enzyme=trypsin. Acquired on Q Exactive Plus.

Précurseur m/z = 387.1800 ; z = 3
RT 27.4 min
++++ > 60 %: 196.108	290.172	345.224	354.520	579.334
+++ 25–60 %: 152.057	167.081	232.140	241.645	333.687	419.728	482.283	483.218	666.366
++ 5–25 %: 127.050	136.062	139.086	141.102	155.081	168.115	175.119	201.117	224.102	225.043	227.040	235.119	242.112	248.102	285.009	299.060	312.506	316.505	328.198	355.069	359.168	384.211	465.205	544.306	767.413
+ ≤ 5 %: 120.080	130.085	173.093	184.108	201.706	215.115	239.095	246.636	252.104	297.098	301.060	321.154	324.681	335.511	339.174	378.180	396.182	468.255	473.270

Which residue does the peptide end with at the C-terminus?
The residue is arginine (R).

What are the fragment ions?
* 175.119 = y1
* 232.140 = y2
* 345.224 = y3
* 482.283 = y4
* 241.645 = y4^2+
* 579.334 = y5
* 290.172 = y5^2+
* 666.366 = y6
* 333.687 = y6^2+
* 767.413 = y7
* 384.211 = y7^2+
* 419.728 = y8^2+
* 468.255 = y9^2+
* 312.506 = y9^3+
* 215.115 = y2-NH3
* 328.198 = y3-NH3
* 324.681 = y6-H2O^2+
* 127.050 = b2-H3PO4
* 224.102 = b3-H3PO4
* 483.218 = b6-H3PO4
* 359.168 = b8-H3PO4^2+
* 354.520 = precursor-H3PO4^3+
* 155.081 = int. AT-H2O
* 173.093 = int. AT
* 235.119 = int. PH

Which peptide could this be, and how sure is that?
GS[Phospho]PATSPHLGR (confident)